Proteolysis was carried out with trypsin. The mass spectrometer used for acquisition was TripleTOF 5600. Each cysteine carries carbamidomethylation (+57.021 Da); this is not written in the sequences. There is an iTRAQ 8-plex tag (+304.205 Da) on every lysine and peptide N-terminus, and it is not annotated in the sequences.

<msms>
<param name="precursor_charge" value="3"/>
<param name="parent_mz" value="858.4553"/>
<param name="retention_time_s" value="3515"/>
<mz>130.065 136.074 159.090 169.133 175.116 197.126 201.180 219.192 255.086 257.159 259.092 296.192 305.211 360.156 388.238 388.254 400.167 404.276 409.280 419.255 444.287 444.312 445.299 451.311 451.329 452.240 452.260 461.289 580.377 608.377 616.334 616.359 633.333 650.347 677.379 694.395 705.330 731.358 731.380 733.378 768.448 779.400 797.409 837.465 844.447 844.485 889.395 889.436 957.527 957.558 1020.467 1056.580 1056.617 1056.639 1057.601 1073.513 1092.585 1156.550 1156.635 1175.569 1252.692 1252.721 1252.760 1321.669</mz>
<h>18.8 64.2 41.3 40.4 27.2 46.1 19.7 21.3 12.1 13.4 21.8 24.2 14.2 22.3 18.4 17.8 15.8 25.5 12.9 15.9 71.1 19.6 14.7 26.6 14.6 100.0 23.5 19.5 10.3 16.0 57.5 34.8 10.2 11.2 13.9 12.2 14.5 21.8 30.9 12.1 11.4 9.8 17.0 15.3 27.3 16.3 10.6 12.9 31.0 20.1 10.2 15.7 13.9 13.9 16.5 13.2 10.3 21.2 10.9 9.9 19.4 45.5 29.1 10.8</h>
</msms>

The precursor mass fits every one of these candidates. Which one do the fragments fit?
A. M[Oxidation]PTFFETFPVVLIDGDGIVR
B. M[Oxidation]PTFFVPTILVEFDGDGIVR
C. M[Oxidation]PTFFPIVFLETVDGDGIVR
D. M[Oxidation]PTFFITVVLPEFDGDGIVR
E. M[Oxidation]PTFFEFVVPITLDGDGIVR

A fits best. Matched fragment ions of the b and y series: 12 for A, 7 for B, 7 for C, 7 for D and 10 for E.

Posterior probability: 0.99
Ions assigned: 175.116 = y1+; 257.159 = y2-NH3+; 296.192 = int PVV; 305.211 = cleaved tag; 409.280 = int PVVL; 444.287 = y4+; 452.240 = b1+; 616.334 = y6+; 650.347 = b3+; 731.358 = y7+; 779.400 = b4-H2O+; 797.409 = b4+; 844.447 = y8+; 957.527 = y9+; 1056.617 = y10+; 1073.513 = b6+; 1156.550 = b7-H2O+; 1252.721 = y12+